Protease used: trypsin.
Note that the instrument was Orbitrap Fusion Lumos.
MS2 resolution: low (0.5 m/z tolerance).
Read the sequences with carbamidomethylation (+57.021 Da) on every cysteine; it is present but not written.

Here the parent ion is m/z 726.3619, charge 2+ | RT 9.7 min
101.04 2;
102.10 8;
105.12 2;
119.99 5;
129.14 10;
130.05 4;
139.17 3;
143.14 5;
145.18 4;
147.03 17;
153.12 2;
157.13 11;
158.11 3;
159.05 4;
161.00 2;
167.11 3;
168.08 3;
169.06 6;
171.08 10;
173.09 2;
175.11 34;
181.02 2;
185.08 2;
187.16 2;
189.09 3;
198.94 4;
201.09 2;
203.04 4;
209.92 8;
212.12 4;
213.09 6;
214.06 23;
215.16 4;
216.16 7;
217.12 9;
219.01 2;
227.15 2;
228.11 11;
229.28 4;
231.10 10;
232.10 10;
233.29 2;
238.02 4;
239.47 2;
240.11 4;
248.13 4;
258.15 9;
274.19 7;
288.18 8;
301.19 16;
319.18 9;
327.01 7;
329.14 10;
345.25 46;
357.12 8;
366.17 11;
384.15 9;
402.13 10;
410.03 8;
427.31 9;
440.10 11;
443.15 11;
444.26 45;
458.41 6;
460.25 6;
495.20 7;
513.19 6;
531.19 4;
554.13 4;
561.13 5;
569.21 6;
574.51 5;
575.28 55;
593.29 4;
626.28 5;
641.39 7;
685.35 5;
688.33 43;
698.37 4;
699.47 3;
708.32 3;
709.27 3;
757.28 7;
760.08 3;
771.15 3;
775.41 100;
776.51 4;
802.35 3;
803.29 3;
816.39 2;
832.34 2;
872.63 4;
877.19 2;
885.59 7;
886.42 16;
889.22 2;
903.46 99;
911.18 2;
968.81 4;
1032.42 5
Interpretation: SSGSTEQSLMVGLR (prob. 99%)
Matched intensity: 58% | Bonds covered: 10 of 13 | Measured neutral mass: 1450.709 Da
Assignments: 147.03 -> a2; 157.13 -> y1-H2O or b2-H2O; 175.11 -> y1; 214.06 -> b3-H2O; 232.10 -> b3; 288.18 -> y2; 301.19 -> b4-H2O; 319.18 -> b4; 345.25 -> y3; 402.13 -> b5-H2O; 427.31 -> y4-NH3; 444.26 -> y4; 531.19 -> b6-H2O; 575.28 -> y5; 688.33 -> y6; 775.41 -> y7; 776.51 -> y7 isotope; 886.42 -> y8-NH3; 903.46 -> y8